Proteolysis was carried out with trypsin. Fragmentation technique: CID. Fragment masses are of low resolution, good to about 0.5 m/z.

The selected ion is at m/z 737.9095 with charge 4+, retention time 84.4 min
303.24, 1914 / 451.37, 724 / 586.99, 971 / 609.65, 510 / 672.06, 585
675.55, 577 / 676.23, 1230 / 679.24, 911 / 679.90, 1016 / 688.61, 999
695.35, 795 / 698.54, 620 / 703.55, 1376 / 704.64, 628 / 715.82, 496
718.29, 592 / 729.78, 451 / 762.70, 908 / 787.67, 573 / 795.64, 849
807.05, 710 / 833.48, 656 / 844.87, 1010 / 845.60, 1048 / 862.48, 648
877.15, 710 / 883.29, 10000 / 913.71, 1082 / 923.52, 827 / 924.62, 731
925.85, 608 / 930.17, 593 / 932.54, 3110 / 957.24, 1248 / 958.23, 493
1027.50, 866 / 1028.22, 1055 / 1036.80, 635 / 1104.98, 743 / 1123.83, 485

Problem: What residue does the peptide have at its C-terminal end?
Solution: R (arginine).

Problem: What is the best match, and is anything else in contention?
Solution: [TMTpro]-SPTLYGISHDDLK[TMTpro]GDPLLDQR
Assignment confidence: almost certain
Alternatives: none

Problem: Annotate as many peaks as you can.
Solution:
y2	303.24
y11++	787.67
y13+++	609.65
y14++	957.24
y15+++	676.23
y16+++	695.35
b4	703.55
b6	923.52
b7	1036.80
b10++	688.61
b15++	1104.98
b19+++	883.29
a4	675.55
b18+++ or y12++	844.87
y13++ or y8	913.71
b4 13C	704.64

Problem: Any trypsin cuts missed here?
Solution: Total missed: 1 (after K13).

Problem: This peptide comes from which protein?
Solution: U5 small nuclear ribonucleoprotein 200 kDa helicase (SNRNP200, O75643), residues 932 to 952.